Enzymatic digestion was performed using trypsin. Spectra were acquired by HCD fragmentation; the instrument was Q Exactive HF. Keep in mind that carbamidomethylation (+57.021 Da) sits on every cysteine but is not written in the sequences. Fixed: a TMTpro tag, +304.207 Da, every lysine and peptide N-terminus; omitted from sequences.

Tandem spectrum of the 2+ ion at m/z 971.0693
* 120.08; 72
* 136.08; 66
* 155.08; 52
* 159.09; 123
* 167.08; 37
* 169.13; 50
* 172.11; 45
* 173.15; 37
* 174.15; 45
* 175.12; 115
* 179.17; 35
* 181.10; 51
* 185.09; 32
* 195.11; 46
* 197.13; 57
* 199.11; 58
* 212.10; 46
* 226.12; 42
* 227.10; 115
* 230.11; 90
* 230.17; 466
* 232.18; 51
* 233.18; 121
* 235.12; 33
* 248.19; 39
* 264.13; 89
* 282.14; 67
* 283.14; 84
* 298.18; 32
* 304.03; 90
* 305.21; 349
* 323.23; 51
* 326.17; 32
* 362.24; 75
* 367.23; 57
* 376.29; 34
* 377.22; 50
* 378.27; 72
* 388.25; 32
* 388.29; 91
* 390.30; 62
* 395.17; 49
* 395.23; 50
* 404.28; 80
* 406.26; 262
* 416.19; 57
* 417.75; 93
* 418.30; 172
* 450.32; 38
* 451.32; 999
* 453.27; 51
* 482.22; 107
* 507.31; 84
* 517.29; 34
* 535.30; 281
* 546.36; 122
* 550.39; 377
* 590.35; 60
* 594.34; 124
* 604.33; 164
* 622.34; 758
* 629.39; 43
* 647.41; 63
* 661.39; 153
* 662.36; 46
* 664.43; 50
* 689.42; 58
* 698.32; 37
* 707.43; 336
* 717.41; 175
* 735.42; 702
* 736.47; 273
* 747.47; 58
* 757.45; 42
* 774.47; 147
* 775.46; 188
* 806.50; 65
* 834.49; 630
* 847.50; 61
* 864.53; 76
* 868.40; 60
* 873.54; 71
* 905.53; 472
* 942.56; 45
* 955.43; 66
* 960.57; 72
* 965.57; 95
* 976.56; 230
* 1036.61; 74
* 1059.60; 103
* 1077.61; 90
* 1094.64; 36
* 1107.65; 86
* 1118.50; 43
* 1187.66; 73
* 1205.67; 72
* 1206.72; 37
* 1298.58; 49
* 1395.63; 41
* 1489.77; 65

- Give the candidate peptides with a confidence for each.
  #1 TESIVAATQWVK: 99%

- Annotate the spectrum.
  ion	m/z
y1	451.32
y2	550.39
y3	736.47
y4	864.53
y5	965.57
y6	1036.61
y7	1107.65
y8	1206.72
b1	406.26
b2	535.30
b3	622.34
b4	735.42
b5	834.49
b6	905.53
b7	976.56
b8	1077.61
b9	1205.67
y4-17	847.50
b2-18	517.29
b3-18	604.33
b4-18	717.41
b8-18	1059.60
b9-18	1187.66
a1	378.27
a2	507.31
a3	594.34
a4	707.43
a5	806.50
internal-TQ-18	212.10
internal-TQ	230.11
internal-TQW	416.19
Imm-W	159.09
tag ion	305.21

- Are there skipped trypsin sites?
  There are none.

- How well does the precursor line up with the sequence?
  +0.6 ppm, based on a calculated m/z of 971.0687.

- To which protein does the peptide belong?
  Retinol dehydrogenase 7 (Rdh7, P55006), residues 87 to 98; the same sequence is also encoded elsewhere (other genes: 3).

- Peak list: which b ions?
  b1, b2, b3, b4, b5, b6, b7, b8 and b9.